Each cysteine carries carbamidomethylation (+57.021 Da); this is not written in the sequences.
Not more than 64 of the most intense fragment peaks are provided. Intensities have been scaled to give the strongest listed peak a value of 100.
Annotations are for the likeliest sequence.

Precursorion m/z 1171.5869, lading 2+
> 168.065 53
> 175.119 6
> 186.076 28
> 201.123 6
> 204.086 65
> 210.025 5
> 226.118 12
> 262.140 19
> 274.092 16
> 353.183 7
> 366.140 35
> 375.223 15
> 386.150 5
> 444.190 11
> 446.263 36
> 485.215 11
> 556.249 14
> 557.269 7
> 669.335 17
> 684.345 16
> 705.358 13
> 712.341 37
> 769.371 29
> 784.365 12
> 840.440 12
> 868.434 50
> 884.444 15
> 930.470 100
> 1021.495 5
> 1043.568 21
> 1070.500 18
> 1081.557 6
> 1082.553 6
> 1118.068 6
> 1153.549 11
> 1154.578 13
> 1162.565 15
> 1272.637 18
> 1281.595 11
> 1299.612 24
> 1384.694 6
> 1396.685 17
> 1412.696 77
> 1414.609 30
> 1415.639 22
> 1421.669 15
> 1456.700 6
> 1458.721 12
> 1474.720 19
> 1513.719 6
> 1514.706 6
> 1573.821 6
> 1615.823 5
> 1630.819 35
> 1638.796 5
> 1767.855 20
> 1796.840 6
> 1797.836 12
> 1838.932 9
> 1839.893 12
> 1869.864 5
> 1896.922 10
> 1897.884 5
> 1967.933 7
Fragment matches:
y2 +DK	262.140
y3 +I	375.223
y4 +A	446.263
y6 +CV	705.358
y8 +PQ	930.470
y9 +L	1043.568
y12 +W(ox)TQ	1474.720
y13 +V	1573.821
y14 +G	1630.819
y15 +H	1767.855
y15^2+	884.444
b2 +SI	201.123
b6	712.341
b7 +G	769.371
b8 +V	868.434
b9 +W(ox)	1070.500
b11 +TQ	1299.612
b12 +L	1412.696
b15 +PQC	1797.836
b16 +V	1896.922
b17 +A	1967.933
y10-17	1154.578
y12-18	1456.700
b4-18	444.190
b5-18	557.269
b10-18	1153.549
b11-18	1281.595
a6	684.345
a8	840.440
a12	1384.694
precursor-18^2+	1162.565
int PQ	226.118
int PQC	386.150
int PQCV	485.215
int PQCVAI	669.335
Putative peptide: SITCIHGVW(ox)TQLPQCVAIDK
How sure: probable, 90%
PTMs: oxidation on W9; Precursor error: +1.4 ppm; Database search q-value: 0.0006; Protein match: Complement factor H (CFH, P08603); Organism: Homo sapiens; Neutral mass: 2341.159 Da; Stretches of unproven order: S1-I2, T3-I5, T10-Q11, P13-Q14, D19-K20

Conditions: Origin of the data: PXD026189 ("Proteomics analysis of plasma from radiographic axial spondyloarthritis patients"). The sample analysed here came from Homo sapiens. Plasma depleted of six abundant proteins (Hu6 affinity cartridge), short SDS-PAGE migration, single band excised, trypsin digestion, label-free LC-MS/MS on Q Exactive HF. Conditions of this sample: material: depleted plasma; treatment: adalimumab; clinical group: axial spondyloarthritis, non-responder. Peptides were produced with trypsin as the protease. Acquired on Q Exactive HF.